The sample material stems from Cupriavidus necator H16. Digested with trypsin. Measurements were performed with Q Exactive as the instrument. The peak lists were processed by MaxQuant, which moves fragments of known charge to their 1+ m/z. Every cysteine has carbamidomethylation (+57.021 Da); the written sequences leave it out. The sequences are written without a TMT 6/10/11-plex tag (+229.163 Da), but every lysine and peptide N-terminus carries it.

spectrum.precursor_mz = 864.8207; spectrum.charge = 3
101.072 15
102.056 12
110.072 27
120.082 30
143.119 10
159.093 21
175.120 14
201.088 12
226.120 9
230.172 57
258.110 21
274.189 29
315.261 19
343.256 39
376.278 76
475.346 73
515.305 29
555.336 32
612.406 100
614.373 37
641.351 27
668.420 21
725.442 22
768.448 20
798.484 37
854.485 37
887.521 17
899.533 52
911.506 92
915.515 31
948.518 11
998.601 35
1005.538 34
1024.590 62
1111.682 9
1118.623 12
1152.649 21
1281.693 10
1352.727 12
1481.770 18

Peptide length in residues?
19 residues long.

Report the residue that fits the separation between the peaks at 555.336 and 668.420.
A gap of 113.084 fits leucine or isoleucine (L/I), residue mass 113.084.

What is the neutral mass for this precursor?
The m/z less the proton mass (1.00728), all multiplied by 3, is 2591.440 Da.

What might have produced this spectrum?
LPDLGEGLQEAEIVTWHVK, probability 0.99

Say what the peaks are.
101.07 Q immonium
102.06 E immonium
110.07 H immonium
159.09 W immonium
201.09 internal-EA
230.17 whole tag
258.11 internal-QE
315.26 a1
343.26 b1
376.28 y1
475.35 y2
555.34 b3
612.41 y3
668.42 b4
725.44 b5
798.48 y4
854.49 b6
899.53 y5
911.51 b7
998.60 y6
1024.59 b8
1111.68 y7
1152.65 b9
1281.69 b10
1352.73 b11
1481.77 b12

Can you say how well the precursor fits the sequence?
A theoretical m/z of 864.8194 puts the error at +1.5 ppm.